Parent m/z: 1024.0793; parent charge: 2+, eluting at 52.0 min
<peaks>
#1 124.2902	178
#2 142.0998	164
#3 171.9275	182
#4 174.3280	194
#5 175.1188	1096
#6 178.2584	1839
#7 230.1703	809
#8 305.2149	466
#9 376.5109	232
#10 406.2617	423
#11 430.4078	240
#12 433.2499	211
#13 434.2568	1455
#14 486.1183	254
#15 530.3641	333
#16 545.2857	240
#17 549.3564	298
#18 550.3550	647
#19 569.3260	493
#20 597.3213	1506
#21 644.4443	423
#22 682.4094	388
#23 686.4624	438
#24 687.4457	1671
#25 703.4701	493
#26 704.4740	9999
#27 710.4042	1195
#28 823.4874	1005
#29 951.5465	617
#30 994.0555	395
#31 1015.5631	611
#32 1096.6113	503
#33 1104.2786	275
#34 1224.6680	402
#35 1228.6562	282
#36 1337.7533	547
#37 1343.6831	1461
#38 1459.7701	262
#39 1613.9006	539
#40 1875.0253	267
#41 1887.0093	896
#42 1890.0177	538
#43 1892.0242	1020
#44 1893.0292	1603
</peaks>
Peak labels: 175.12 -> y1 +R; 704.47 -> y3 +PK[+304.2071]; 1096.61 -> y6 +YND; 1224.67 -> y7 +Q; 1337.75 -> y8 +L; 1613.90 -> y10 +YL; 434.26 -> b1 +[+304.2071]-E; 597.32 -> b2 +Y; 710.40 -> b3 +L; 823.49 -> b4 +L; 951.55 -> b5 +Q; 1228.66 -> b7 +YN; 1343.68 -> b8 +D; 686.46 -> y3-H2O; 687.45 -> y3-NH3; 406.26 -> a1; 569.33 -> a2; 682.41 -> a3; 1015.56 -> parent-NH3++; 530.36 -> internal PK[+304.2071]; 305.21 -> cleaved tag
Peptide matches: {"[+304.2071]-EYLLQYNDPK[+304.2071]R": "99%"}
Calculated monoisotopic mass: 2046.1395 Da
Precursor error: +2.2 ppm
Explained intensity: 69%
Bond coverage: 8 of 10
Protein match: NADH dehydrogenase [ubiquinone] 1 beta subcomplex subunit 4 (Ndufb4, Q9CQC7)
Species: Mus musculus

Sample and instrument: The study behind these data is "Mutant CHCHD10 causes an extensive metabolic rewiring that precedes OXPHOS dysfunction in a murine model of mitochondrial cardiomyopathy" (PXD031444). The origin of the sample is Mus musculus. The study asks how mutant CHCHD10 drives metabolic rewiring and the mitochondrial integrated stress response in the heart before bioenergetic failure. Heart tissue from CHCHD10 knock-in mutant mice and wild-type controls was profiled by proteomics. Conditions of this sample: material: heart. Proteins were digested with trypsin. The measurements used Orbitrap Fusion Lumos as the mass spectrometer and HCD for fragmentation.